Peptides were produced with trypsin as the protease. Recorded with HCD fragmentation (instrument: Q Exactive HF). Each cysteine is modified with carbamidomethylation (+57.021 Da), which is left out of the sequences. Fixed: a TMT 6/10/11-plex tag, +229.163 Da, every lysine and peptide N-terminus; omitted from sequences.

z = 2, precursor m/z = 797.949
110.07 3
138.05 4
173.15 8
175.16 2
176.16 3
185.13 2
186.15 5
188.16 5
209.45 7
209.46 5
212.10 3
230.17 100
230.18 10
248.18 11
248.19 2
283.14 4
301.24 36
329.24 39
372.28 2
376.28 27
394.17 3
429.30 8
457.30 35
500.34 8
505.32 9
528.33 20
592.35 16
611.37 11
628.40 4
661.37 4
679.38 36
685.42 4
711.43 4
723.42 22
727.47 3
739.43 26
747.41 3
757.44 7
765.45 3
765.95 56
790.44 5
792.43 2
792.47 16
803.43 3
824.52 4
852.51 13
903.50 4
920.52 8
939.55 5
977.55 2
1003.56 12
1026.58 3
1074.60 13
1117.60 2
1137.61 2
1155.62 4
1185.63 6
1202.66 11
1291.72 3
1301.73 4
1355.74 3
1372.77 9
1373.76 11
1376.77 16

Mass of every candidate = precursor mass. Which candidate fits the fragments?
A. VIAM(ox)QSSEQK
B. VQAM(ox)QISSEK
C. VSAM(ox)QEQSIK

VQAM(ox)QISSEK, option B. Matching b and y ions: 2 for A, 10 for B and 2 for C.

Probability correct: 0.99
Assigned peaks:
230.17  cleaved tag
765.95  prec-CH4SO++
329.24  b1
301.24  a1
679.38  y4
457.30  b2
376.28  y1
739.43  b5-CH4SO
528.33  b3
592.35  y3
792.47  y5
1074.60  y8-CH4SO
852.51  b6-CH4SO
1003.56  y7-CH4SO
1202.66  y9-CH4SO
611.37  b4-CH4SO
505.32  y2
500.34  a3
920.52  y6
429.30  a2
939.55  b7-CH4SO
661.37  y4-H2O
903.50  y6-NH3
1155.62  b9-CH4SO
803.43  b5
1026.58  b8-CH4SO